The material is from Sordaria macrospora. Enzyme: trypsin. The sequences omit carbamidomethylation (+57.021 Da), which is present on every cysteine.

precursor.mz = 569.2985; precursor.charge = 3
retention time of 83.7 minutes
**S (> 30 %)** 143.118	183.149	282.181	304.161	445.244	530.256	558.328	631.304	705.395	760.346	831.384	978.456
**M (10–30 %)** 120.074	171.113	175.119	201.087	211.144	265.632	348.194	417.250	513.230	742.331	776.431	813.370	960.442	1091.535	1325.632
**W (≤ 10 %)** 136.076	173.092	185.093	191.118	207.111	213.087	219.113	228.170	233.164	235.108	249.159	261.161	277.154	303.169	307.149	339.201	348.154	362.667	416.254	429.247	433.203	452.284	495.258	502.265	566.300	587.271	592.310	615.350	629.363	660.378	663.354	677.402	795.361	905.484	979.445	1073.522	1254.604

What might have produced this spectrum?
GIPLAYIFAETPEER
How sure: 99%

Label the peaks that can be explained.
- y1, 175.119
- y2, 304.161
- y3, 433.203
- y4, 530.256
- y4^2+, 265.632
- y5, 631.304
- y6, 760.346
- y7, 831.384
- y8, 978.456
- y9, 1091.535
- y10, 1254.604
- y11, 1325.632
- b2, 171.113
- b5, 452.284
- b6, 615.350
- y4-17, 513.230
- y5-18^2+, 307.149
- y6-18, 742.331
- y7-18, 813.370
- y8-18, 960.442
- y9-18, 1073.522
- a2, 143.118
- internal-AE-28, 173.092
- internal-IP-28, 183.149
- internal-FA-28, 191.118
- internal-AE, 201.087
- internal-AY-28, 207.111
- internal-IP, 211.144
- internal-FA, 219.113
- internal-IF-28, 233.164
- internal-AY, 235.108
- internal-YI-28, 249.159
- internal-IF, 261.161
- internal-YI, 277.154
- internal-PLA, 282.181
- internal-FAE, 348.154
- internal-LAY, 348.194
- internal-PLAY, 445.244
- internal-AYIF, 495.258
- internal-PLAYI, 558.328
- internal-PLAYIF, 705.395
- Imm-Y, 136.076